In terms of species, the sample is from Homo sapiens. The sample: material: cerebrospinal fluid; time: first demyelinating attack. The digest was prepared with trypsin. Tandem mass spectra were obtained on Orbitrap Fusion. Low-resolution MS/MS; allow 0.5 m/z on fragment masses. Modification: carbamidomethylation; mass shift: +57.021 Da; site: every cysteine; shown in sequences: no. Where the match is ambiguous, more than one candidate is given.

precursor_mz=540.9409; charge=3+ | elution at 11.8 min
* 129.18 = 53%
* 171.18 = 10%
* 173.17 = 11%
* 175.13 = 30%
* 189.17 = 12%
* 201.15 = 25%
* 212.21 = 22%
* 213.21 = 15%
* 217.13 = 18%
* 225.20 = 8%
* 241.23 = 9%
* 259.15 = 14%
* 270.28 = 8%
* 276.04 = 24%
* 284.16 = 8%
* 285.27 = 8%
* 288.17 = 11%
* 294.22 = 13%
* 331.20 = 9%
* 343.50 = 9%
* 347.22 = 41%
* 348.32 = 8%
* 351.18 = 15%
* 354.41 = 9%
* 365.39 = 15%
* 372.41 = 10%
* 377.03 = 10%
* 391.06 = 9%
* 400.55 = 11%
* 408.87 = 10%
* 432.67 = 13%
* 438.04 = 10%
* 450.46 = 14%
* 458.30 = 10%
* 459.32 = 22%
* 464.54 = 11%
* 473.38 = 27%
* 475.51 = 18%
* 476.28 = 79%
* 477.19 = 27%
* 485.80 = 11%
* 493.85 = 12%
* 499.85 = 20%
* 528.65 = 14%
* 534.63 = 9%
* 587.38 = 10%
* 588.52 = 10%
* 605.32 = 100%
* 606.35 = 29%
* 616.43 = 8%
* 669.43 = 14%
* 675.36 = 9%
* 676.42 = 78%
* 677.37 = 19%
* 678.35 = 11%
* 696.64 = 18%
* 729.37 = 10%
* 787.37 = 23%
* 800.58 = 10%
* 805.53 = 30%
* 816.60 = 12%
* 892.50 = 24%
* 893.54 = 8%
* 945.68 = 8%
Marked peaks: {"892.50": "y9", "616.43": "b7", "729.37": "b8", "365.39": "b8^2+", "800.58": "b9", "450.46": "b10^2+", "485.80": "b11^2+", "129.18": "y1-18", "331.20": "y3-18", "893.54": "y9 iso1"}
Assignment: VSASSPSLAVASQSDSK (45%)
Precursor neutral mass: 1619.801 Da